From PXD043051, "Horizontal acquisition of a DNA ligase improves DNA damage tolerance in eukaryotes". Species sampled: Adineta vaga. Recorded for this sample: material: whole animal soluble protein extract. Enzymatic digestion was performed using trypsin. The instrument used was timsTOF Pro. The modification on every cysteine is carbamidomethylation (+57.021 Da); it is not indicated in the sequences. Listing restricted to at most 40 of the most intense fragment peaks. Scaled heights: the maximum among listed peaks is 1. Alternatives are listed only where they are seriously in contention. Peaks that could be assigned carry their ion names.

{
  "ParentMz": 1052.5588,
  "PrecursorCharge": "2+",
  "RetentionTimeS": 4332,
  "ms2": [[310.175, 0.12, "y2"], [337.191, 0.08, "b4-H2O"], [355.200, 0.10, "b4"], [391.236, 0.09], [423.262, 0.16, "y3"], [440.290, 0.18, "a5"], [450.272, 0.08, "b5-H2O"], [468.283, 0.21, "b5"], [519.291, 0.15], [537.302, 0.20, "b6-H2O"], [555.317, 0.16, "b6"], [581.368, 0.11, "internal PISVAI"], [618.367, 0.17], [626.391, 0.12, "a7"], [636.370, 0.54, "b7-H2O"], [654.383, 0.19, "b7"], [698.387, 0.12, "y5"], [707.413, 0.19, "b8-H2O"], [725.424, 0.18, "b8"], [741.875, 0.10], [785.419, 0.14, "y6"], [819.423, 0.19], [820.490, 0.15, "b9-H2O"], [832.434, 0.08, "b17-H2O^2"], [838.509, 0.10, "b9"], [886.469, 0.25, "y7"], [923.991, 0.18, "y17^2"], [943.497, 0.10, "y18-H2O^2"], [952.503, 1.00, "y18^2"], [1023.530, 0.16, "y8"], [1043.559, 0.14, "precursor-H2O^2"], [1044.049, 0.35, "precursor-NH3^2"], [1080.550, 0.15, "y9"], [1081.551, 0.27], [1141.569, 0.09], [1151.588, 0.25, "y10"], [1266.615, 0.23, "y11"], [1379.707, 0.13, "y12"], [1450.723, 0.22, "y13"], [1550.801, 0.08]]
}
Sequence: TVGPISVAIDAGHTSFQLYK [firm, 99%]
Mods: none; Formula: C96H150N24O29; Precursor mass error: +1.4 ppm; Termini: one end was not made by the enzyme; Residues the ladder does not order: T1-V2, F16-Q17, Y19-K20